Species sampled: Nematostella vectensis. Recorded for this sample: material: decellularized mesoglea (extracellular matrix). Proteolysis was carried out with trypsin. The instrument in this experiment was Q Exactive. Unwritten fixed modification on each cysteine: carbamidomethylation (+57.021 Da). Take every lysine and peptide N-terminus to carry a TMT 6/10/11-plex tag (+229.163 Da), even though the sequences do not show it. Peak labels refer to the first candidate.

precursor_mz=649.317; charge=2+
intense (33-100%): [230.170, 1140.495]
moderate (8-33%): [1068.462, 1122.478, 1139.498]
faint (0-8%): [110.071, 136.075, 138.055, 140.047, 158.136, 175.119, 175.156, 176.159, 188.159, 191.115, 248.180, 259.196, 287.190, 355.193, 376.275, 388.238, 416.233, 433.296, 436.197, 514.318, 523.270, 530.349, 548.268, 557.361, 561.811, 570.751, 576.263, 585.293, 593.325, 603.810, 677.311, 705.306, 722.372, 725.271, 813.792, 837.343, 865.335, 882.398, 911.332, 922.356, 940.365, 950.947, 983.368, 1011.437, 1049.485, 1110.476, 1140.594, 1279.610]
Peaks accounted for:
m/z 376.275: y1
m/z 433.296: y2
m/z 593.325: y3
m/z 722.372: y4
m/z 882.398: y5
m/z 1011.437: y6
m/z 287.190: b1
m/z 416.233: b2
m/z 576.263: b3
m/z 705.306: b4
m/z 865.335: b5
m/z 922.356: b6
m/z 259.196: a1
m/z 388.238: a2
m/z 548.268: a3
m/z 677.311: a4
m/z 837.343: a5
m/z 230.170: tag ion
Candidates:
  GECECGK, 99%
Modifications: only the fixed ones | Explained intensity: 37% | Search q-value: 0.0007 | Protein's organism: Nematostella vectensis | Neutral mass: 1296.619 Da